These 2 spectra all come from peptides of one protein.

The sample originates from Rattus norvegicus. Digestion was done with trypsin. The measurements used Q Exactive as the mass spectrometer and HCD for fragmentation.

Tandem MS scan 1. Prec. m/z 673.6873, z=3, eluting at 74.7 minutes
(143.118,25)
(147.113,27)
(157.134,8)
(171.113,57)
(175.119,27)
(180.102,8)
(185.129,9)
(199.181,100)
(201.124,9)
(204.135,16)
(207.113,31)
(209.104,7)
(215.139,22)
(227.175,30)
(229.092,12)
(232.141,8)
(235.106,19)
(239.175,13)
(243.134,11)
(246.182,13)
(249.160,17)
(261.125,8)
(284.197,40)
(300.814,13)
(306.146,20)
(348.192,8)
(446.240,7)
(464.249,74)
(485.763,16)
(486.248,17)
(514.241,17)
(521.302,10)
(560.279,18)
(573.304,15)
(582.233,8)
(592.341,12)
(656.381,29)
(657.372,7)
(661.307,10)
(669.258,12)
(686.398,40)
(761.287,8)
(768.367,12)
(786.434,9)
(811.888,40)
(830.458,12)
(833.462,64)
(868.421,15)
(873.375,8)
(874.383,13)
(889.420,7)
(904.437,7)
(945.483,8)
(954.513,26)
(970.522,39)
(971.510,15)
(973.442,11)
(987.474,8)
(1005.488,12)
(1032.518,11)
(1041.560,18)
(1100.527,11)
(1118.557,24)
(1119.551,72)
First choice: VALLSGGGSGHEPAH[Carbamidomethyl]AGFIGK, 90%
Assignments: [(147.113, "y_1"), (204.135, "y_2"), (521.302, "y_5"), (592.341, "y_6"), (786.434, "y_7"), (954.513, "y_9"), (768.367, "y_16 2+"), (811.888, "y_17 2+"), (868.421, "y_18 2+"), (171.113, "b_2"), (284.197, "b_3"), (143.118, "a_2")]

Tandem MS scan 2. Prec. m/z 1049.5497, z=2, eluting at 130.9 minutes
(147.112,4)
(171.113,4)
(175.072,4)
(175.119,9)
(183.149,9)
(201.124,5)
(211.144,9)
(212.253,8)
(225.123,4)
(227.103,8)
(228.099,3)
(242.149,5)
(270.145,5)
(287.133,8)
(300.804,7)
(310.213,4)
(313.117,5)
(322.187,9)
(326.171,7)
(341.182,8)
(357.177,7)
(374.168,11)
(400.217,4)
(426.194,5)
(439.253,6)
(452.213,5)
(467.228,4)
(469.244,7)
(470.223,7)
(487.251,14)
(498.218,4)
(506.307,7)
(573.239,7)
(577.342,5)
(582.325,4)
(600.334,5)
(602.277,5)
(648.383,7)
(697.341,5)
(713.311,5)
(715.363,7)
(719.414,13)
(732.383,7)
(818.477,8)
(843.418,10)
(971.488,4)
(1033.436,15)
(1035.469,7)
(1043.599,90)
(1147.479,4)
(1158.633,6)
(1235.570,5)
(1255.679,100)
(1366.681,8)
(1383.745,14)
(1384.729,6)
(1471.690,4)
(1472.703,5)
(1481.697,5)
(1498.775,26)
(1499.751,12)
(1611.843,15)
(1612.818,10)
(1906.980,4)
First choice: ISSAQLDQPDPGAVAAAAIFR, 99%
Assignments: [(175.119, "y_1"), (322.187, "y_2"), (506.307, "y_4"), (577.342, "y_5"), (648.383, "y_6"), (719.414, "y_7"), (818.477, "y_8"), (1043.599, "y_11"), (1158.633, "y_12"), (1255.679, "y_13"), (1383.745, "y_14"), (1498.775, "y_15"), (1611.843, "y_16"), (201.124, "b_2"), (487.251, "b_5"), (600.334, "b_6"), (715.363, "b_7"), (843.418, "b_8"), (270.145, "b_3-H2O"), (341.182, "b_4-H2O"), (469.244, "b_5-H2O"), (470.223, "b_5-NH3"), (582.325, "b_6-H2O"), (697.341, "b_7-H2O"), (1906.980, "b_20-NH3"), (171.113, "int(AV)"), (175.072, "int(SS)"), (242.149, "int(QL)"), (287.133, "int(SAQ)"), (357.177, "int(QLD)"), (374.168, "int(SSAQ)"), (400.217, "int(SAQL)")]

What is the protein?
Triokinase/FMN cyclase (Tkfc, Q4KLZ6).

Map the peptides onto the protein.
VALLSGGGSGHEPAHAGFIGK (49-69), ISSAQLDQPDPGAVAAAAIFR (547-567).

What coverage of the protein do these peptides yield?
Coverage 7% (42/578 residues).